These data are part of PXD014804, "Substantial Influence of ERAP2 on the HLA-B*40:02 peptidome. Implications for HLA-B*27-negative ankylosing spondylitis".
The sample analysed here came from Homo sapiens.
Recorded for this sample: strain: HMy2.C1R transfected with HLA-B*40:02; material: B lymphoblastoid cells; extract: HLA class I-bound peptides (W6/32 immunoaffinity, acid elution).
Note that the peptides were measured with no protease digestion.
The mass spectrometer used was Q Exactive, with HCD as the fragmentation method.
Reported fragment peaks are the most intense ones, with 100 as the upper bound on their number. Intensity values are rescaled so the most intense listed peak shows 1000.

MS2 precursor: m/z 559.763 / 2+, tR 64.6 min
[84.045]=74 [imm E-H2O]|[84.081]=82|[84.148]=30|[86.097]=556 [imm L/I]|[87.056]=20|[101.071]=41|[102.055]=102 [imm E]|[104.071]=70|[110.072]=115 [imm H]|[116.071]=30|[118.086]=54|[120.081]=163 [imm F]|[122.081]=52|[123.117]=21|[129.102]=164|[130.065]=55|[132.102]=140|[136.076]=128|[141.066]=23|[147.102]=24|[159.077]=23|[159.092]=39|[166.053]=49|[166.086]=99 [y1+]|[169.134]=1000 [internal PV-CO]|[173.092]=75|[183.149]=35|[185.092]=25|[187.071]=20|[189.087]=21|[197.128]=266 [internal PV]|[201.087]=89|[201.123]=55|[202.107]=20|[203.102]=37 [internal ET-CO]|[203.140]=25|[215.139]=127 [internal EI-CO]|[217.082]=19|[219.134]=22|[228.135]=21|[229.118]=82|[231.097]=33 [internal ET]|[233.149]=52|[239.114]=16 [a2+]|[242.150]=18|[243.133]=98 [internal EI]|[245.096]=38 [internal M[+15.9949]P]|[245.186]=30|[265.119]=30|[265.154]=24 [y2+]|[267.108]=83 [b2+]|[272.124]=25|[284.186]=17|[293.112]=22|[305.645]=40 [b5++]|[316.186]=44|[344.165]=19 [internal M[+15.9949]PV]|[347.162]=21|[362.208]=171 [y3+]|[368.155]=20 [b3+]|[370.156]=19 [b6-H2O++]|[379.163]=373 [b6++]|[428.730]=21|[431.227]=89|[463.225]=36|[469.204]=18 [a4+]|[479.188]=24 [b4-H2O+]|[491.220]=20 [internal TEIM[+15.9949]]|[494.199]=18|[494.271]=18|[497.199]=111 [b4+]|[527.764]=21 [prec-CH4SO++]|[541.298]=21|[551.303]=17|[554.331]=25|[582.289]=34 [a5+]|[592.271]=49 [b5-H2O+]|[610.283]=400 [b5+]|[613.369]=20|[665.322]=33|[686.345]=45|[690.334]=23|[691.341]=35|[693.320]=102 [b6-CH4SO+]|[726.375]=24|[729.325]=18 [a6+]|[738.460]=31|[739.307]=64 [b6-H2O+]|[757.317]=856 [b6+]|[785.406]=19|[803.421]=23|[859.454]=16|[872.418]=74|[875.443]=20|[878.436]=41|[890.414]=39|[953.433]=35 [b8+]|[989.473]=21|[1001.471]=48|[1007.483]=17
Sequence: HETEIM[+15.9949]PVF [firm]
Elemental formula: C50H75N11O16S | Theoretical neutral mass: 1117.5114 Da | Intensity explained: 67% | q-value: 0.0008 | Organism: Homo sapiens